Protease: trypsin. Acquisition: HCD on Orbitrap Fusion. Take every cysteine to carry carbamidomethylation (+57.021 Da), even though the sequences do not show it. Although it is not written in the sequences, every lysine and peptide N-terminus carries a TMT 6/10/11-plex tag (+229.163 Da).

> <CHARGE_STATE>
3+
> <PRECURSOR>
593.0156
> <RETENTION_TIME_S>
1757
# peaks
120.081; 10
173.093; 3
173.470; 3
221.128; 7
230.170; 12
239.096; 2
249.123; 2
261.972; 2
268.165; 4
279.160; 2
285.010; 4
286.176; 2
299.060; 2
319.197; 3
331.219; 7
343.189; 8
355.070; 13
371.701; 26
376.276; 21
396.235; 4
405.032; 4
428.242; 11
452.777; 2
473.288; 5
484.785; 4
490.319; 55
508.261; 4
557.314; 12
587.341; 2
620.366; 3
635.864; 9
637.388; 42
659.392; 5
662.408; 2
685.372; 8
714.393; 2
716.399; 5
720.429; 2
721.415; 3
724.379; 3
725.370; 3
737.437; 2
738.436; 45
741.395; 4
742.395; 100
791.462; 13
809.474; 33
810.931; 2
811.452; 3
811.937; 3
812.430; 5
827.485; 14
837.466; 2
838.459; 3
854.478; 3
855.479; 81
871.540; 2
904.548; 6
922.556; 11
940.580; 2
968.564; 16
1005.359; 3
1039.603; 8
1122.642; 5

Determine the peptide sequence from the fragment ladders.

Precursor record: m/z 593.0156 | charge 3+ | neutral mass 1776.025 Da.

The y ladder begins at 19.018 (water plus a proton) and is read from the C-terminus:
y1 376.276: +357.258 = K(+229.16)
y2 490.319: +114.043 = N
y3 637.388: +147.069 = F
y4 738.436: +101.048 = T
y5 809.474: +71.038 = A
y6 922.556: +113.082 = L/I
MH+ exceeds the last y ion by 854.48, corresponding to residues left unassigned

b-ion ladder, read starting at the N-terminus, from a single proton (1.007):
b1 331.219: +330.212 = T with the terminal +229.16
b3 557.314: +226.095 = a mass that would fit E + P
b4 685.372: +128.058 = Q
b5 742.395: +57.023 = G
b6 855.479: +113.084 = L/I
b7 968.564: +113.085 = L/I
b8 1039.603: +71.039 = A

The steps fix T<gap 226.095>QGLLATFNK, where a mass stands for residues that they leave open. I and L are not distinguished.

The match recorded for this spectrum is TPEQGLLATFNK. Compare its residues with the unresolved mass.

The gap of 226.095 is PE, calculated 226.095.
Total: 1776.019 Da calculated, 1776.025 Da from the precursor.

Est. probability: 0.99
Ion assignments:
| m/z | ion |
|---|---|
| 120.081 | Imm-F |
| 173.093 | int AT |
| 221.128 | int TF-CO |
| 230.170 | whole tag |
| 249.123 | int TF |
| 268.165 | int LAT-H2O |
| 286.176 | int LAT |
| 319.197 | y3 2+ |
| 331.219 | b1 |
| 376.276 | y1 |
| 396.235 | y5-H2O 2+ |
| 452.777 | y6-H2O 2+ |
| 490.319 | y2 |
| 557.314 | b3 |
| 587.341 | precursor-NH3 3+ |
| 620.366 | y3-NH3 |
| 637.388 | y3 |
| 685.372 | b4 |
| 720.429 | y4-H2O |
| 721.415 | y4-NH3 |
| 724.379 | b5-H2O |
| 725.370 | b5-NH3 |
| 738.436 | y4 |
| 742.395 | b5 |
| 791.462 | y5-H2O |
| 809.474 | y5 |
| 827.485 | a6 |
| 837.466 | b6-H2O |
| 838.459 | b6-NH3 |
| 855.479 | b6 |
| 904.548 | y6-H2O |
| 922.556 | y6 |
| 968.564 | b7 |
| 1039.603 | b8 |
| 1122.642 | b9-H2O |